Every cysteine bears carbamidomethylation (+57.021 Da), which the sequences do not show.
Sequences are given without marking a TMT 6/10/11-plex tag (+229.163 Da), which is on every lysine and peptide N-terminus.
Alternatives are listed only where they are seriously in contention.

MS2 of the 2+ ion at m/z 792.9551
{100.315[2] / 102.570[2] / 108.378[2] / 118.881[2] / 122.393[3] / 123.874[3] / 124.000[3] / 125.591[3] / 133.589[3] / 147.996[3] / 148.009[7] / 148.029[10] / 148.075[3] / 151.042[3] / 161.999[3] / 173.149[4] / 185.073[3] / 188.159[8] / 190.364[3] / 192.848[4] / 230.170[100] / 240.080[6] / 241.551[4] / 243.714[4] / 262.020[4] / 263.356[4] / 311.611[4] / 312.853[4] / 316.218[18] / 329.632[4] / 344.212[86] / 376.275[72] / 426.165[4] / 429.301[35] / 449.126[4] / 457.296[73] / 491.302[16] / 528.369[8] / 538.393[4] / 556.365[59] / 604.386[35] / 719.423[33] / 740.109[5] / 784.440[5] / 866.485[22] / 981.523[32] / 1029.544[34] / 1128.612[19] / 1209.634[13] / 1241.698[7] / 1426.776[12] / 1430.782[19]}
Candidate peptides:
  NIVYFDLDK, 99%
Bond coverage: 7 of 8
Specificity: one end was not made by the enzyme
Peaks accounted for:
230.170,cleaved tag
344.212,b1
457.296,b2
376.275,y1
556.365,b3
429.301,a2
604.386,y3
1029.544,y6
719.423,b4
981.523,b6
1128.612,y7
316.218,a1
491.302,y2
1209.634,b8
528.369,a3
1241.698,y8
784.440,p-NH3++
426.165,YFD internal

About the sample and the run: Proteins were proteolysed with trypsin. Instrument | Orbitrap Fusion Lumos.